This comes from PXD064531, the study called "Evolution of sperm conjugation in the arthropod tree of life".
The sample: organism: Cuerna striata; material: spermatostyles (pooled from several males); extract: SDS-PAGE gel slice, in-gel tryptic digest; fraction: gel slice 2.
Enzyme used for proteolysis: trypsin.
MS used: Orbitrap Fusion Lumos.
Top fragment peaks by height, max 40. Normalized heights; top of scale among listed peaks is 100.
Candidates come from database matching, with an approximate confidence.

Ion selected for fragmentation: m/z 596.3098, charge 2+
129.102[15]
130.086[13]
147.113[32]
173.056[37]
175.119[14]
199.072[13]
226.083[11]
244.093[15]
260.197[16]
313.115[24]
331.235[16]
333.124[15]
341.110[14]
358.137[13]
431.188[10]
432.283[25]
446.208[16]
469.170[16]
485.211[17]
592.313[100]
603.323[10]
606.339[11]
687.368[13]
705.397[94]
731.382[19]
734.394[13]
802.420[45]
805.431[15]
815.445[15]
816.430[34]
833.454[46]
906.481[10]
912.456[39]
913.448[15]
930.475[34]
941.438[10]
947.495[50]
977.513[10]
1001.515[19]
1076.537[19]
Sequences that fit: {"VDATAQAFNVR": "90%"}
Formula: C51H82N16O17; Calculated mass: 1190.6044 Da; Precursor mass error: +0.6 ppm; Intensity explained: 8%; From protein: Chitin-binding type-4 domain-containing protein (g.38197, A0A1B6F4X7); Location: 107-117; Observed mass: 1190.605 Da; Stretches of unproven order: V1-D2, A7-V10
Fragment assignments: 175.119 (y1+); 606.339 (y5+); 734.394 (y6+); 805.431 (y7+); 906.481 (y8+); 977.513 (y9+)